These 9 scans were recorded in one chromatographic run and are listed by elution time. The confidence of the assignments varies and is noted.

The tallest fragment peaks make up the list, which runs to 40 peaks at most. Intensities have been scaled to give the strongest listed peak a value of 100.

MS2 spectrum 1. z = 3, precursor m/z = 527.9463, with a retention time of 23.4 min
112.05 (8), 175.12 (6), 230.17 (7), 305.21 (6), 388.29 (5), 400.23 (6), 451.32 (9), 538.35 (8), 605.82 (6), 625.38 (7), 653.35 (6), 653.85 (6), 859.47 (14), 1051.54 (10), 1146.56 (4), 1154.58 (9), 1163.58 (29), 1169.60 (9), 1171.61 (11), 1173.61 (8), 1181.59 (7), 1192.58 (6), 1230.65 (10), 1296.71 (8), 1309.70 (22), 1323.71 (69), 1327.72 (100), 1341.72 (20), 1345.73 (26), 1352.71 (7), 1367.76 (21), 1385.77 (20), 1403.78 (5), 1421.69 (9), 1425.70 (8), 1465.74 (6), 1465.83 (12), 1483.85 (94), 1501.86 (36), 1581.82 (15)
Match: [TMTpro]-S[Phospho]GQRGSSSK[TMTpro] (65%); [TMTpro]-SGQRGS[Phospho]SSK[TMTpro] (25%)
These differ only in where the modification sits.
Protein match: Heterogeneous nuclear ribonucleoproteins C1/C2 (Hnrnpc, Q9Z204)
Assigned peaks (top candidate): [(305.21, "tag ion"), (451.32, "y1"), (538.35, "y2"), (625.38, "y3"), (859.47, "b6-H3PO4"), (1581.82, "parent")]

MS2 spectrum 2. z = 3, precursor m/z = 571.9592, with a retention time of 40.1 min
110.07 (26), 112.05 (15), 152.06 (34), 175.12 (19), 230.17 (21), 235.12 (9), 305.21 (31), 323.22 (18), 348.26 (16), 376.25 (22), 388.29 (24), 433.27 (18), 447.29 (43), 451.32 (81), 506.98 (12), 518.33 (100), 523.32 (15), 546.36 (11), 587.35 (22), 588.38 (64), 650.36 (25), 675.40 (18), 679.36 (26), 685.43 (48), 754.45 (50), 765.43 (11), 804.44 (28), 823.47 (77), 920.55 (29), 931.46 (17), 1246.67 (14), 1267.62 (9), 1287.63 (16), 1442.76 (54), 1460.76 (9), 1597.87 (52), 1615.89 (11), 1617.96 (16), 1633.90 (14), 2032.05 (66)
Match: [TMTpro]-AAAC[Carbamidomethyl]PSS[Phospho]PHK[TMTpro] (95%); [TMTpro]-AAAC[Carbamidomethyl]PS[Phospho]SPHK[TMTpro] (5%)
These differ only in where the modification sits.
PTMs: a TMTpro tag on the N-terminus, carbamidomethylation on C4, phosphorylation on S7 and a TMTpro tag on K10
Protein match: SLIT-ROBO Rho GTPase-activating protein 3 (Srgap3, Q812A2)
Residues whose order the peaks leave open: C4-S7
Assigned peaks (top candidate): [(110.07, "H immonium"), (305.21, "tag ion"), (348.26, "a1"), (376.25, "b1"), (447.29, "b2"), (451.32, "y1"), (518.33, "b3"), (588.38, "y2"), (685.43, "y3"), (754.45, "y4-H3PO4"), (931.46, "b7-H3PO4")]

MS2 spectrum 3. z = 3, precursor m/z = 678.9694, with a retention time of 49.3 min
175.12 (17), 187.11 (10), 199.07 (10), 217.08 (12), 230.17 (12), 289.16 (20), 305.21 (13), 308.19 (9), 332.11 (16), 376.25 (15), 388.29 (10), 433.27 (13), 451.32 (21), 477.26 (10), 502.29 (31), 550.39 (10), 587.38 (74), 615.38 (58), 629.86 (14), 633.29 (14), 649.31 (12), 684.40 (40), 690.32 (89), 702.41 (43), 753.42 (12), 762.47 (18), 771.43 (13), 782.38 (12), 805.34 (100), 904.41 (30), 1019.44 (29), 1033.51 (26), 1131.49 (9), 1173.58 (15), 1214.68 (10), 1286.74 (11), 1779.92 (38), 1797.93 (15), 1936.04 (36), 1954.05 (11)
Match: [TMTpro]-AGS[Phospho]LSSEDVDGSQENR (99%)
PTMs: a TMTpro tag on the N-terminus and phosphorylation on S3
Protein match: Biorientation of chromosomes in cell division protein 1-like 1 (Bod1l, E9Q6J5)
Residues whose order the peaks leave open: S3-E7, S12-E14
Assigned peaks: [(175.12, "y1"), (199.07, "internal SE-H2O"), (217.08, "internal SE"), (289.16, "y2"), (305.21, "tag ion"), (332.11, "internal SED"), (376.25, "b1"), (433.27, "b2"), (502.29, "b3-H3PO4"), (615.38, "b4-H3PO4"), (633.29, "y5"), (690.32, "y6"), (702.41, "b5-H3PO4"), (782.38, "b5-H2O"), (805.34, "y7"), (904.41, "y8"), (1019.44, "y9"), (1033.51, "b8-H3PO4"), (1131.49, "b8")]

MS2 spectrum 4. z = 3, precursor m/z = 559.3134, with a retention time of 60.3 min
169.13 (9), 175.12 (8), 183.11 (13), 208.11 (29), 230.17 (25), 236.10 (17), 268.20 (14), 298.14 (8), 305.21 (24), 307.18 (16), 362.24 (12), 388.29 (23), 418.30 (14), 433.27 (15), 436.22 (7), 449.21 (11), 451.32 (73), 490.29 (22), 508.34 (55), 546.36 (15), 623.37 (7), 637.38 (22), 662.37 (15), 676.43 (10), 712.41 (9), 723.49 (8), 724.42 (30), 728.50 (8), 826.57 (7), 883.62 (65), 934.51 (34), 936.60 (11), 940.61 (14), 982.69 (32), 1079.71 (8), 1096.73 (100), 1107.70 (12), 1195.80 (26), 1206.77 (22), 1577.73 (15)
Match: [Acetyl]-SSS[Phospho]PVNVK[TMTpro]K[TMTpro] (65%); [Acetyl]-SS[Phospho]SPVNVK[TMTpro]K[TMTpro] (20%); [Acetyl]-S[Phospho]SSPVNVK[TMTpro]K[TMTpro] (15%)
These differ only in where the modification sits.
Protein match: Heterogeneous nuclear ribonucleoprotein U (Hnrnpu, Q8VEK3)
Assigned peaks (top candidate): [(305.21, "tag ion"), (451.32, "y1"), (883.62, "y2"), (982.69, "y3"), (1079.71, "y4-NH3"), (1096.73, "y4"), (1195.80, "y5")]

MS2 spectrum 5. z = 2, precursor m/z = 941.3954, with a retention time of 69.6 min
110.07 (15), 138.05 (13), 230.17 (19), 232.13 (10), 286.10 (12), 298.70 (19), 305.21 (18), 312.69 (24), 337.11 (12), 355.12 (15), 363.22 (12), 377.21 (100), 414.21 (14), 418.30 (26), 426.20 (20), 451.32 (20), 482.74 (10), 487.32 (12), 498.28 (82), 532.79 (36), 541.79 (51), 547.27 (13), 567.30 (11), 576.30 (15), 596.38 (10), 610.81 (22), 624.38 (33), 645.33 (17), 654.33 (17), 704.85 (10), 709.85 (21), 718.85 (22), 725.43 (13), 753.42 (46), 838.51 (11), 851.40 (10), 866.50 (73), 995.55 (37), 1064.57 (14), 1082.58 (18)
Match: [TMTpro]-IS[Phospho]HELESSSS[Phospho]EVN (45%); [TMTpro]-IS[Phospho]HELESSS[Phospho]SEVN (35%); [TMTpro]-IS[Phospho]HELESS[Phospho]SSEVN (15%)
These differ only in where the modification sits.
Protein match: Osteopontin (Spp1, P10923)
Assigned peaks (top candidate): [(110.07, "H immonium"), (232.13, "y2"), (305.21, "tag ion"), (418.30, "b1"), (487.32, "b2-H3PO4"), (498.28, "b6-H3PO4 2+"), (541.79, "b7-H3PO4 2+"), (547.27, "b6 2+"), (624.38, "b3-H3PO4"), (753.42, "b4-H3PO4"), (851.40, "b4"), (866.50, "b5-H3PO4"), (995.55, "b6-H3PO4"), (1082.58, "b7-H3PO4")]

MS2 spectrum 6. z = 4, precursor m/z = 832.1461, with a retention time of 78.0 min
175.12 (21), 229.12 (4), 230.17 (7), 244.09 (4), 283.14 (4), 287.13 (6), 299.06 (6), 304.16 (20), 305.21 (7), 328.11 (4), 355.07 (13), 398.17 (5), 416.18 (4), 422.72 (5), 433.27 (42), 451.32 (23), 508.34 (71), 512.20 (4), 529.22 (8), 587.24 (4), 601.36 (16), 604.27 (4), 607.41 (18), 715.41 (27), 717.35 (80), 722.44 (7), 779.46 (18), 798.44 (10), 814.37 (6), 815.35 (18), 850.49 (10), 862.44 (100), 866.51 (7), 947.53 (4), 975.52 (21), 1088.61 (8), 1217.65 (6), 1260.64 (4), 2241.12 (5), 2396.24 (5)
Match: [TMTpro]-QPANM[Oxidation]ILETGQES[Phospho]ETTSEEAGDVGK[TMTpro] (25%); [TMTpro]-QPANM[Oxidation]ILETGQESETTS[Phospho]EEAGDVGK[TMTpro] (25%); [TMTpro]-QPANM[Oxidation]ILET[Phospho]GQESETTSEEAGDVGK[TMTpro] (15%); [TMTpro]-QPANM[Oxidation]ILETGQESET[Phospho]TSEEAGDVGK[TMTpro] (15%)
These differ only in where the modification sits.
Protein match: Transport and Golgi organization protein 1 homolog (Mia3, Q8BI84)
Assigned peaks (top candidate): [(244.09, "internal AGD"), (283.14, "internal PAN"), (287.13, "internal TGQ"), (305.21, "tag ion"), (416.18, "internal ETGQ"), (433.27, "b1"), (451.32, "y1"), (508.34, "y2"), (601.36, "b3"), (607.41, "y3"), (715.41, "b4"), (722.44, "y4"), (779.46, "y5"), (798.44, "b5-CH4SO"), (850.49, "y6"), (862.44, "b5"), (947.53, "a6"), (975.52, "b6"), (1088.61, "b7"), (1217.65, "b8")]

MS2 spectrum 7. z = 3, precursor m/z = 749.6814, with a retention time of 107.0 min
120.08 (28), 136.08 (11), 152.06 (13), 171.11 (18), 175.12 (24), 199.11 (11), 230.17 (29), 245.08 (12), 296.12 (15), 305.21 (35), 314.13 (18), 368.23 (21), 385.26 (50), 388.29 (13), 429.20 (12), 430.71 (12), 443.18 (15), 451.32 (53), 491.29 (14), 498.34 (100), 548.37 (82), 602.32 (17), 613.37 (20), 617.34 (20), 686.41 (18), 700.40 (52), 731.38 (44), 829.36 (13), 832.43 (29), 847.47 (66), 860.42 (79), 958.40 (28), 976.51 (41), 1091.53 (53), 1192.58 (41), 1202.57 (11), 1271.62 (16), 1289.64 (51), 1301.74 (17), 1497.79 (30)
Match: [TMTpro]-WS[Phospho]GNEPTDEFSDLPLR (99%)
PTMs: a TMTpro tag on the N-terminus and phosphorylation on S2
Protein match: DISP complex protein LRCH3 (Lrch3, Q8BVU0)
Residues whose order the peaks leave open: S2-N4, P14-L15
Assigned peaks: [(120.08, "F immonium"), (171.11, "internal PT-CO"), (175.12, "y1"), (199.11, "internal PT"), (245.08, "internal DE"), (296.12, "internal PTD-H2O"), (305.21, "tag ion"), (314.13, "internal PTD"), (368.23, "y3-NH3"), (385.26, "y3"), (443.18, "internal EPTD"), (491.29, "b1"), (498.34, "y4"), (613.37, "y5"), (617.34, "b3-H3PO4"), (700.40, "y6"), (731.38, "b4-H3PO4"), (829.36, "b4"), (847.47, "y7"), (860.42, "b5-H3PO4"), (958.40, "b5"), (976.51, "y8"), (1091.53, "y9"), (1192.58, "y10"), (1271.62, "y11-H2O"), (1289.64, "y11")]

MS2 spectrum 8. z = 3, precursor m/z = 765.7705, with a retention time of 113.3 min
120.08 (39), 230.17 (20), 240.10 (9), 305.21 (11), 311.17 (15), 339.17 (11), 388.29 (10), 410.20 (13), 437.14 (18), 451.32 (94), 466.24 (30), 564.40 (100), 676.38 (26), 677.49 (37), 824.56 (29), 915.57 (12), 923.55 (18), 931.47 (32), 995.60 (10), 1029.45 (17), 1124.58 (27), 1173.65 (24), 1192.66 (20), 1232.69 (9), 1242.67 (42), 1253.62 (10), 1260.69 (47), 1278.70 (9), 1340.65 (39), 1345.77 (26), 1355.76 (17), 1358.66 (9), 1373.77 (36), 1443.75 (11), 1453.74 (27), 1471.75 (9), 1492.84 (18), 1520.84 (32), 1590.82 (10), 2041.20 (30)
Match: [TMTpro]-RVSS[Phospho]GGLTESLFILK[TMTpro] (45%); [TMTpro]-RVS[Phospho]SGGLTESLFILK[TMTpro] (25%); [TMTpro]-RVSSGGLT[Phospho]ESLFILK[TMTpro] (15%)
These differ only in where the modification sits.
Assigned peaks (top candidate): [(120.08, "F immonium"), (305.21, "tag ion"), (451.32, "y1"), (564.40, "y2"), (677.49, "y3"), (824.56, "y4"), (1124.58, "b8-H2O"), (1173.65, "b9-H3PO4"), (1253.62, "b9-H2O"), (1260.69, "b10-H3PO4"), (1340.65, "b10-H2O"), (1358.66, "b10"), (1373.77, "b11-H3PO4"), (1443.75, "a11"), (1453.74, "b11-H2O"), (1471.75, "b11"), (1520.84, "b12-H3PO4")]

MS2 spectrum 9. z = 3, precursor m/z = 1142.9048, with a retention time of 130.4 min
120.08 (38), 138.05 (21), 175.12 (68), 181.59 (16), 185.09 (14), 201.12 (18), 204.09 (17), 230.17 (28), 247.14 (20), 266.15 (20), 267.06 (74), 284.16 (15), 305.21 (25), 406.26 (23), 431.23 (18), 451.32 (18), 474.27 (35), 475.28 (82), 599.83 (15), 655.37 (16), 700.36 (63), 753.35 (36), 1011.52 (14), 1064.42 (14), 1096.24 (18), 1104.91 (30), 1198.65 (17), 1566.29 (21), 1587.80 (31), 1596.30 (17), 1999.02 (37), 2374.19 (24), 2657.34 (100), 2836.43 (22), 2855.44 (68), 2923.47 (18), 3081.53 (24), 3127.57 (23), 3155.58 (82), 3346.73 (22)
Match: [TMTpro]-TS[Phospho]PTPSVFVELGEEELEAVTARPEAVER (60%)
Assigned peaks: [(120.08, "F immonium"), (175.12, "y1"), (266.15, "internal PSV-H2O"), (284.16, "internal PSV"), (305.21, "tag ion"), (406.26, "b1"), (431.23, "internal PSVF"), (474.27, "y4"), (475.28, "b2-H3PO4"), (599.83, "y11 2+"), (700.36, "y6"), (753.35, "b4-H2O"), (1011.52, "y9-NH3"), (1198.65, "y11"), (2836.43, "y26-H2O"), (2855.44, "b24-H3PO4"), (2923.47, "y27-H3PO4")]

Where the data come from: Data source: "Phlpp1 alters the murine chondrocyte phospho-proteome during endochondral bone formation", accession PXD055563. Source organism: Mus musculus. Experimental condition: material: chondrocytes; extract: phosphopeptide enriched (Fe-NTA); fraction: 11. Cleaved with trypsin. Instrument: Orbitrap Fusion Lumos.